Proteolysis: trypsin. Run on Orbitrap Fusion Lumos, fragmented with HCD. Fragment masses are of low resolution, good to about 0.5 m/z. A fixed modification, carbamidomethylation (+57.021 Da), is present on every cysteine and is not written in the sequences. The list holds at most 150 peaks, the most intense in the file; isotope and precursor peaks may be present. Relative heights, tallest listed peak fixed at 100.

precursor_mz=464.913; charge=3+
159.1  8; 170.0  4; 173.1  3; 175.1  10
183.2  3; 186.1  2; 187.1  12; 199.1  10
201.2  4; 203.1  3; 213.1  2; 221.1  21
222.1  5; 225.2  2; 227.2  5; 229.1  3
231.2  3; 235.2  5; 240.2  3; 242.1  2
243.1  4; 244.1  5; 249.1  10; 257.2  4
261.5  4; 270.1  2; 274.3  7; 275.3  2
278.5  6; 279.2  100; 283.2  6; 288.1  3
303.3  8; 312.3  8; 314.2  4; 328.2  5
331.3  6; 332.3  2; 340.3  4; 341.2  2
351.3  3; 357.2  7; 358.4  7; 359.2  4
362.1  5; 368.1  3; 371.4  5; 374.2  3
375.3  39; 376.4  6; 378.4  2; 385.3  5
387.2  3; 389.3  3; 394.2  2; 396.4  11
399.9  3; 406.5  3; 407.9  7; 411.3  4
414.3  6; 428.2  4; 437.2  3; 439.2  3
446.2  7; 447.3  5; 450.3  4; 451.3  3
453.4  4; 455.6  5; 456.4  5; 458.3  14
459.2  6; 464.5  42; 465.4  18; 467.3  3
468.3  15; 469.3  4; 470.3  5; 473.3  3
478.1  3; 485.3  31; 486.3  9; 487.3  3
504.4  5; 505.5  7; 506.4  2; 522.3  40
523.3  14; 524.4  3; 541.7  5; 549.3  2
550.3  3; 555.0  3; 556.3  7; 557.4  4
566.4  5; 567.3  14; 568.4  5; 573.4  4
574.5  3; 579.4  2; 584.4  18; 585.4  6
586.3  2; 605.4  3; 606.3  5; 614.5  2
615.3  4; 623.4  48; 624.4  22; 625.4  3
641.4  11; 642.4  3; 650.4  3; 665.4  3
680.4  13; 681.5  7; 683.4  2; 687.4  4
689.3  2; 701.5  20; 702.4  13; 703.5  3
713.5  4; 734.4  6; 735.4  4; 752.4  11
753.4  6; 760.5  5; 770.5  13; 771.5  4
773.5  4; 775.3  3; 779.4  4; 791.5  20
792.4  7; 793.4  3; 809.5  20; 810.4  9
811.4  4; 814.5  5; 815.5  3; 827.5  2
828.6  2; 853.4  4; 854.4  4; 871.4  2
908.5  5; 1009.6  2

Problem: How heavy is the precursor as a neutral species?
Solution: A neutral mass of 1391.717 Da follows from (m/z − 1.00728) × 3.

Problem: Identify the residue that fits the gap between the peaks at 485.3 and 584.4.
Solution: The spacing comes out at 99.1. That corresponds to valine (V), residue mass 99.1.

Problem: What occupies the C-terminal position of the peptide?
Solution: R = arginine.

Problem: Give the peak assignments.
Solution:
175.1: y1
274.3: y2
375.3: y3
376.4: y3 M+1
396.4: y7-H2O++
428.2: b4
468.3: b5-NH3
469.3: b5-NH3 M+1
485.3: b5
486.3: b5 M+1
522.3: y4
523.3: y4 M+1
567.3: b6-NH3
568.4: b6-NH3 M+1
584.4: b6
585.4: b6 M+1
623.4: y5
624.4: y5 M+1
641.4: b7
642.4: b7 M+1
752.4: y6
770.5: b8
771.5: b8 M+1
791.5: y7-H2O
809.5: y7
810.4: y7 M+1
908.5: y8

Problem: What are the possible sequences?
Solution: KQNGGVGETFTVR
Posterior probability: 0.99

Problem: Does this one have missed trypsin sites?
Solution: The peptide has 1, after K1.

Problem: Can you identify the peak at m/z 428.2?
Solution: At m/z 428.2 the ion is b4, which denotes the first 4 residues (KQNG), charge 1+.

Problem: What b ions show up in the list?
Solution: b4, b5, b6, b7 and b8.

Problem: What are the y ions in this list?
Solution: y1, y2, y3, y4, y5, y6, y7 and y8.